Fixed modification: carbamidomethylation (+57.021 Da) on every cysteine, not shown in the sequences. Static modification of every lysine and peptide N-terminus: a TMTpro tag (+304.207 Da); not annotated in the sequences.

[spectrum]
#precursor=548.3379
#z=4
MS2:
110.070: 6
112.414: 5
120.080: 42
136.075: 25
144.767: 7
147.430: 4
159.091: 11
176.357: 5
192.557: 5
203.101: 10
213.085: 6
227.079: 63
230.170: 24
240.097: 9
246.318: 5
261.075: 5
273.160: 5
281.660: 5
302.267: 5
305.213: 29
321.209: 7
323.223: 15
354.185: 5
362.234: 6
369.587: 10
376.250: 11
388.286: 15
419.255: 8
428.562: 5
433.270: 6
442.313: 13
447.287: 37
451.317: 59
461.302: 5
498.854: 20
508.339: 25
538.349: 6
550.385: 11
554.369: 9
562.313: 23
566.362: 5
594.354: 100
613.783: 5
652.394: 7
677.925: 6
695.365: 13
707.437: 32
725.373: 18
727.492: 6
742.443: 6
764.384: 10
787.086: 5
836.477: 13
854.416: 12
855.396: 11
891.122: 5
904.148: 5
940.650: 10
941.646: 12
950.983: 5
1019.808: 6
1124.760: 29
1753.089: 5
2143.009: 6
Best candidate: AAFLETEQLKK (99%)
Mods: only the fixed ones
Theoretical neutral mass: 2189.3241 Da
Backbone bonds with an ion: 9 of 10
Protein match: CD166 antigen (Alcam, O35112)
Residues: 143-153
Species: Rattus norvegicus
Neutral mass: 2189.322 Da
Residues whose order the peaks leave open: T6-E7
What each peak is:
ion	m/z
b3	594.354
y1	451.317
Imm-F	120.080
b2	447.287
b4	707.437
y4	1124.760
tag ion	305.213
y3++	498.854
b5	836.477
y2++	442.313
b1	376.250
y4-NH3++	554.369
y7++	742.443
y6++	677.925
a3	566.362

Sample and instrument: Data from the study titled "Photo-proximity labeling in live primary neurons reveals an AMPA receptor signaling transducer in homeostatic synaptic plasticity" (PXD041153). This sample is of Rattus norvegicus origin. Conditions of this sample: material: primary neurons. Protease: trypsin. The peptides were measured on Orbitrap Exploris 480. Processing: isotope clusters collapsed and converted to charge 1; other peaks left as measured.